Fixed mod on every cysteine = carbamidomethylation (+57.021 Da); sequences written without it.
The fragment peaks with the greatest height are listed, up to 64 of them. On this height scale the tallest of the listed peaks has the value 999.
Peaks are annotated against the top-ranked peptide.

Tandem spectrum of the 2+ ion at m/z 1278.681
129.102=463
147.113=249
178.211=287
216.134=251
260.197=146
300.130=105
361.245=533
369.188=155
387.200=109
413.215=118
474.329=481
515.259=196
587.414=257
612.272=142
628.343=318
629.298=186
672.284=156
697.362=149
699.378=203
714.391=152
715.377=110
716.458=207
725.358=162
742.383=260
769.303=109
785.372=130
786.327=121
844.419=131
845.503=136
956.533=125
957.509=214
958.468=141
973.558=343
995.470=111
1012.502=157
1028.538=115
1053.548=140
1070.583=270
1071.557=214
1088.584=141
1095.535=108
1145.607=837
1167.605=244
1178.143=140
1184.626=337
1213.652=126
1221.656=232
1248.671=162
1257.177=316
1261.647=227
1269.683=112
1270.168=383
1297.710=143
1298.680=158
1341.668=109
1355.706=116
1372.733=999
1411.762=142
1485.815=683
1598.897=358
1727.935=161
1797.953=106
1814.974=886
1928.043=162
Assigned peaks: y1-H2O at 129.10, y1 at 147.11, int SK at 216.13, y2 at 260.20, y3 at 361.25, y4 at 474.33, y5 at 587.41, b6-NH3 at 612.27, b6 at 629.30, b13-H2O^2+ at 697.36, y6 at 716.46, b7-NH3 at 725.36, b7 at 742.38, y7 at 845.50, y8-NH3 at 956.53, b9 at 958.47, y8 at 973.56, y9-H2O at 1070.58, y9 at 1088.58, y10 at 1145.61, b11-NH3 at 1167.61, b11 at 1184.63, y22-NH3^2+ at 1213.65, precursor-H2O^2+ at 1269.68, precursor-NH3^2+ at 1270.17, b12 at 1298.68, y12-NH3 at 1355.71, y12 at 1372.73, b13 at 1411.76, y13 at 1485.82, y14 at 1598.90, y15 at 1727.94, y16-NH3 at 1797.95, y16 at 1814.97, y17 at 1928.04
Proposed peptide: [Acetyl]-ASKGQ[Deamidated]NISELINLGDQEEILTIK
How sure: tentative, 55%
Next best: [Acetyl]-ASKGQN[Deamidated]ISELINLGDQEEILTIK, tentative, 40%
Observed mass: 2555.347 Da

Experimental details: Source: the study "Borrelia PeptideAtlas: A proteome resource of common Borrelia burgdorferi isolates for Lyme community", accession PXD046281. Biological source: Borreliella burgdorferi.